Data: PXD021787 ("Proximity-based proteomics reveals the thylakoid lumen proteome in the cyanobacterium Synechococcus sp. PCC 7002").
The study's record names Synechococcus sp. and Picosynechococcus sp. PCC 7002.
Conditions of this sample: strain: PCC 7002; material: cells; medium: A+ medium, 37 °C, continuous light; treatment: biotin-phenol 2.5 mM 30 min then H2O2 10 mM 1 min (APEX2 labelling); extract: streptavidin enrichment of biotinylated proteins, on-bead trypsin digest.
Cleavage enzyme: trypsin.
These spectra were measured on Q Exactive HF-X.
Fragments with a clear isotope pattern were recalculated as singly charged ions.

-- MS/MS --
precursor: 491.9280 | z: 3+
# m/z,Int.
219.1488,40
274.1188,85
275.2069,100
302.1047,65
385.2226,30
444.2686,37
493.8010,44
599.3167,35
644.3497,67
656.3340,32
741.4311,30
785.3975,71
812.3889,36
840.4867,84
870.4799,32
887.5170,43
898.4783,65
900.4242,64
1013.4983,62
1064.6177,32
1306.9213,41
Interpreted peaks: y2 = 275.21, y10(2+) = 644.35, y8(2+) = 493.80, y7 = 887.52, y7(2+) = 444.27, internal WVV = 385.22
Candidate sequences:
* DADWVVRDEIKK - 90%
Modified residues: none
Chemical formula: C65H104N18O21
Mass error: -0.1 ppm
Matched intensity: 29%
Cleavages seen: 4 of 11
Residues the ladder does not order: D1-A2, D3-W4, V6-I10